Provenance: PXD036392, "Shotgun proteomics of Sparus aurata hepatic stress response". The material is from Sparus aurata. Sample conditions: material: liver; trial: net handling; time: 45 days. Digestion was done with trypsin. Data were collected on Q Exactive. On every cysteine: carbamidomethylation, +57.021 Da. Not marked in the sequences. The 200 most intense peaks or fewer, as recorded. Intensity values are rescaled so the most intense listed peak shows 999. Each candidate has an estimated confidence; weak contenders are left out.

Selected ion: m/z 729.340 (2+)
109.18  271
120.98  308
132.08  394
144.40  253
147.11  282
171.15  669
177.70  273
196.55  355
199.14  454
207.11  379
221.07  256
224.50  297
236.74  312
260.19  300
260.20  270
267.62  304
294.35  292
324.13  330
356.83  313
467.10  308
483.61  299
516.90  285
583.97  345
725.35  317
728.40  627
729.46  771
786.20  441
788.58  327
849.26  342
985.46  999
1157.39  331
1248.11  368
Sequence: VVNCPYVDNSYK
Reliability: probable, 90%
Molecular formula: C64H96N16O21S
Share of listed intensity explained: 23%
Cleavages seen: 4 of 11
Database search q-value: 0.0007
Neutral mass: 1456.665 Da
Residues whose order the peaks leave open: N3-C4, P5-Y6, V7-Y11
Explained peaks:
mz,ion
147.11,y1
171.15,a2
199.14,b2
725.35,y6
985.46,y8